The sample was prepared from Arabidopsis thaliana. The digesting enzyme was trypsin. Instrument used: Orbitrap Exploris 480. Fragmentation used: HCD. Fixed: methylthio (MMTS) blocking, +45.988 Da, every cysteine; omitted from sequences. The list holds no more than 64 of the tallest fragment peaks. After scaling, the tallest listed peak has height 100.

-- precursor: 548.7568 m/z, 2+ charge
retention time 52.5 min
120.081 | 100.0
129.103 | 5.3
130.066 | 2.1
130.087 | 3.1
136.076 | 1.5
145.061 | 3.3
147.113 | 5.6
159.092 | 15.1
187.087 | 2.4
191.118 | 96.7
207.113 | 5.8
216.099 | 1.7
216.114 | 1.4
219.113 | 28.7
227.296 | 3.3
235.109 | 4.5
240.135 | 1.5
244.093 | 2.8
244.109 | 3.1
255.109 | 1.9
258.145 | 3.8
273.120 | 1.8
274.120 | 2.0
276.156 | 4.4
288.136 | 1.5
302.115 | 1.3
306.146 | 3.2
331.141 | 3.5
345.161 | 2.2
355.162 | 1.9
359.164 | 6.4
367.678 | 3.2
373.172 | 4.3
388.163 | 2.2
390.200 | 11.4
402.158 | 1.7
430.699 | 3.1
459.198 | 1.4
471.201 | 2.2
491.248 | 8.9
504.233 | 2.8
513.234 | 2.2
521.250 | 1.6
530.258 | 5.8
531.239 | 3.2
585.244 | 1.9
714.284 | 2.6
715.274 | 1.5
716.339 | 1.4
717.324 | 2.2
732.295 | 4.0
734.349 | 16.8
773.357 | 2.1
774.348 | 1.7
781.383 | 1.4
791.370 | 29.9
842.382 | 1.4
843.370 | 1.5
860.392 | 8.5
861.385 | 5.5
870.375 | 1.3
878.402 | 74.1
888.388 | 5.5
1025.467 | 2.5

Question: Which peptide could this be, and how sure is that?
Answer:
1. AFSGWGTNEK | confident

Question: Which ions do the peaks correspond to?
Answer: 147.113 y(1), 276.156 y(2), 390.200 y(3), 491.248 y(4), 734.349 y(6), 367.678 y(6)^2, 791.370 y(7), 878.402 y(8), 1025.467 y(9), 219.113 b(2), 306.146 b(3), 129.103 y(1)-18, 130.087 y(1)-17, 258.145 y(2)-18, 373.172 y(3)-17, 530.258 y(5)-18, 716.339 y(6)-18, 717.324 y(6)-17, 359.164 y(6)-17^2, 773.357 y(7)-18, 774.348 y(7)-17, 860.392 y(8)-18, 430.699 y(8)-18^2, 504.233 y(9)-18^2, 288.136 b(3)-18, 531.239 b(5)-18, 191.118 a(2), 145.061 int(SG), 207.113 int(FS-28), 216.099 int(TN), 216.114 int(GW-28), 235.109 int(FS), 244.093 int(NE), 244.109 int(GW), 255.109 int(GTN-18), 273.120 int(GTN), 331.141 int(SGW), 388.163 int(SGWG), 459.198 int(WGTN), 120.081 imm F, 159.092 imm W

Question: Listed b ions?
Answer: b2 and b3.

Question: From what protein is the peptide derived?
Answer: Annexin D2 (ANN2, Q9XEE2), residues 23 to 32 (shared; other genes: 1).

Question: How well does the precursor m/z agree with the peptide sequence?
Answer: The error is +0.5 ppm relative to the theoretical m/z of 548.7565.

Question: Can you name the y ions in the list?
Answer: y1, y2, y3, y4, y6, y7, y8 and y9.